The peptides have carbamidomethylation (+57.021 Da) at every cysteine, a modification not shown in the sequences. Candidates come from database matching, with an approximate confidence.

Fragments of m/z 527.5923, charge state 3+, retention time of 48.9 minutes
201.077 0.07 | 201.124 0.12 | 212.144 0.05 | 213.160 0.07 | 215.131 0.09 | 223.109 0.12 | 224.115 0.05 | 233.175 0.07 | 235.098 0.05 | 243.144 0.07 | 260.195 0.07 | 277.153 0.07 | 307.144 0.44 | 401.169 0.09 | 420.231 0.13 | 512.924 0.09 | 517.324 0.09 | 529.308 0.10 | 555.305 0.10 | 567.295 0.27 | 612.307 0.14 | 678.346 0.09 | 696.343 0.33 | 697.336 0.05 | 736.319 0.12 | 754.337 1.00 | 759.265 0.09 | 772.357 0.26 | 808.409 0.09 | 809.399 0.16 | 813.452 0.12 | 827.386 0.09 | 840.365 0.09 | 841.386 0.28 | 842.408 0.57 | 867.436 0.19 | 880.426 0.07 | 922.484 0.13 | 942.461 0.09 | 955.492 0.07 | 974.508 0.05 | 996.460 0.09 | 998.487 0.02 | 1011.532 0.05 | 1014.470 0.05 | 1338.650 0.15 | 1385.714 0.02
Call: EIEREDIEFICK, probability 0.99
Modified residues: only the fixed ones; Calculated mass: 1579.7552 Da; Precursor error: -0.1 ppm; Intensity explained: 43%; Neutral mass: 1579.755 Da; Residues the ladder does not order: E1-I2, E3-D6, C11-K12
Explained peaks:
mz,ion
307.144,y2
420.231,y3
567.295,y4
696.343,y5
754.337,b6-H2O
772.357,b6
867.436,b7-H2O
996.460,b8-H2O
1014.470,b8
1338.650,y10

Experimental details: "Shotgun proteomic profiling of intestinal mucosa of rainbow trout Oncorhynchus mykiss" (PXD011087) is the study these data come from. The specimen is from Oncorhynchus mykiss. Recorded for this sample: material: posterior intestinal mucosa; treatment: mock exposure (sterile tryptic soya broth); time: 3 days post exposure; extract: FASP tryptic digest. Digest: trypsin. Mass spectrometer used: TripleTOF 5600.